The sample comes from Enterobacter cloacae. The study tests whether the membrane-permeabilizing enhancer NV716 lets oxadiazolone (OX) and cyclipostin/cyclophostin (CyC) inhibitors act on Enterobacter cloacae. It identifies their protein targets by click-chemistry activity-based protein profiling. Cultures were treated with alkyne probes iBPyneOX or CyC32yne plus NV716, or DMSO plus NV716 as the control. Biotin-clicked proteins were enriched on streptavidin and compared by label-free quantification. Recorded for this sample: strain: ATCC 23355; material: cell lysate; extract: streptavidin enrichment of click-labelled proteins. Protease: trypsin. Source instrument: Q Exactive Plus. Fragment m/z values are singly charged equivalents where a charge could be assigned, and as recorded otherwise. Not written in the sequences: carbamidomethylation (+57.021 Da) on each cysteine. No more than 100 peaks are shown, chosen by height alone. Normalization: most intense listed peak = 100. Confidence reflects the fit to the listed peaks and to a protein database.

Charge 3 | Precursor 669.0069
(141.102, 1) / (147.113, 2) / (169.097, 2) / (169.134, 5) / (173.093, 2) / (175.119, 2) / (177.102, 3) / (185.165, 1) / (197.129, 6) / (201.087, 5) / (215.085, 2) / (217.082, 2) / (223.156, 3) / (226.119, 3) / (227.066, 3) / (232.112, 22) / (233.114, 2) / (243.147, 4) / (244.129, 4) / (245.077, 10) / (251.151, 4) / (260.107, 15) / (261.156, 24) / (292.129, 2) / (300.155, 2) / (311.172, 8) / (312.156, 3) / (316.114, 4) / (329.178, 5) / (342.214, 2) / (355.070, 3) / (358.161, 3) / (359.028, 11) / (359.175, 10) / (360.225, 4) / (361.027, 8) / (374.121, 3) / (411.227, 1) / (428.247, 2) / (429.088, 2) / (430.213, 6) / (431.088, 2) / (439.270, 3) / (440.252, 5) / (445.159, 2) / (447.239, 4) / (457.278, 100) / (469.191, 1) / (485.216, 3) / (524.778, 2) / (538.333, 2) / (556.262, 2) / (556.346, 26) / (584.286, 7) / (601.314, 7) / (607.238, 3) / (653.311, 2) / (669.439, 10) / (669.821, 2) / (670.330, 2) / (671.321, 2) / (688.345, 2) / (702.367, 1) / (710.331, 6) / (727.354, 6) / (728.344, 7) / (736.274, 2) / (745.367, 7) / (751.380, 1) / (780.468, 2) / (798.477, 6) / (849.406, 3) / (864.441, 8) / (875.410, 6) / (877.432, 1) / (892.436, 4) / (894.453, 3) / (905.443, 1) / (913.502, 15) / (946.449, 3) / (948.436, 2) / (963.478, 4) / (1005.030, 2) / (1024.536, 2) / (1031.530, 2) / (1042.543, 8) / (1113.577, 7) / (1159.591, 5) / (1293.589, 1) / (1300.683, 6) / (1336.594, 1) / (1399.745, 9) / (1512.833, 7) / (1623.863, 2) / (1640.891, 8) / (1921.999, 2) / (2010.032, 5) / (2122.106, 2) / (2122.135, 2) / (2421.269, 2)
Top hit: CVVAK[Carbamyl]SGFAEDEIVPVNK
Probability correct: 0.90
Elemental formula: C87H141N23O29S | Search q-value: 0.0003 | Species: Enterobacter cloacae | Observed mass: 2003.999 Da
Marked peaks: y1 at 147.113; int VP-CO at 169.134; int AE-CO at 173.093; int VP at 197.129; int AE at 201.087; int ED-CO at 217.082; int ED-H2O at 227.066; a2 at 232.112; a2 M+1 at 233.114; y2-H2O at 243.147; y2-NH3 at 244.129; int ED at 245.077; b2 at 260.107; y2 at 261.156; int SGF at 292.129; int PVN at 311.172; int AED at 316.114; y3-H2O at 342.214; int DEI at 358.161; b3 at 359.175; y3 at 360.225; int EDE at 374.121; b4 at 430.213; y4-H2O at 439.270; y4-NH3 at 440.252; int AEDE at 445.159; y4 at 457.278; y5 at 556.346; b5-NH3 at 584.286; b5 at 601.314; b6-NH3 at 671.321; b6 at 688.345; b7-H2O at 727.354; b7-NH3 at 728.344; b7 at 745.367; y7-H2O at 780.468; y7 at 798.477; a8 at 864.441; b8-NH3 at 875.410; b8 at 892.436; y8 at 913.502; b9-NH3 at 946.449; b9 at 963.478; y9-H2O at 1024.536; y9 at 1042.543; y10 at 1113.577; b12 at 1336.594